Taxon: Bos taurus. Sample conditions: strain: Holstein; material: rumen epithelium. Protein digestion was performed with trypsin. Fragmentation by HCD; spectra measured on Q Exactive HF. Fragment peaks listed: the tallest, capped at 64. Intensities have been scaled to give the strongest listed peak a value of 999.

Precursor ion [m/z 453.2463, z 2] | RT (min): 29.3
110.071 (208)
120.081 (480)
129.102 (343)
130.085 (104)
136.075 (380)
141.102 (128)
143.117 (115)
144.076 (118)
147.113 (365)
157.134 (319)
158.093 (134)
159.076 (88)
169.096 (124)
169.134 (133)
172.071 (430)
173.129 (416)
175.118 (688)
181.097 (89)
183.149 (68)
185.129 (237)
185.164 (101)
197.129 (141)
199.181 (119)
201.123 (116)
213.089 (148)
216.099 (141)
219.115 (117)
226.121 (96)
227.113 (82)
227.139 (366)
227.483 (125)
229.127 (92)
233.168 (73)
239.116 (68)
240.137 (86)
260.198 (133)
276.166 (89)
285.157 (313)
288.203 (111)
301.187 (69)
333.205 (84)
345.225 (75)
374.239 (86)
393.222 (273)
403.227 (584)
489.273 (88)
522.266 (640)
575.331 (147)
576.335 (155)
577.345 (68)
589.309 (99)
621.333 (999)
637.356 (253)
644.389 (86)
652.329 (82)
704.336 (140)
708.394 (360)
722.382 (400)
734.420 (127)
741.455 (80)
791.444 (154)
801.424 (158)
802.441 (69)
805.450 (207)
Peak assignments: 120.081 = F immonium, 144.076 = a(2), 158.093 = y(1)-17, 172.071 = b(2), 175.118 = y(1), 229.127 = y(2)-17, 285.157 = b(3), 393.222 = y(3), 489.273 = int(LVEF), 522.266 = y(4), 621.333 = y(5), 734.420 = y(6), 791.444 = y(7)
Plausible peptides:
* NGLVEFAR [0.99]
Molecular formula: C40H64N12O12; Error: +1.5 ppm; Matched intensity: 35%; Backbone bonds with an ion: 6 of 7; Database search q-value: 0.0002; Protein: Bifunctional purine biosynthesis protein ATIC (ATIC, Q0VCK0); Taxon: Bos taurus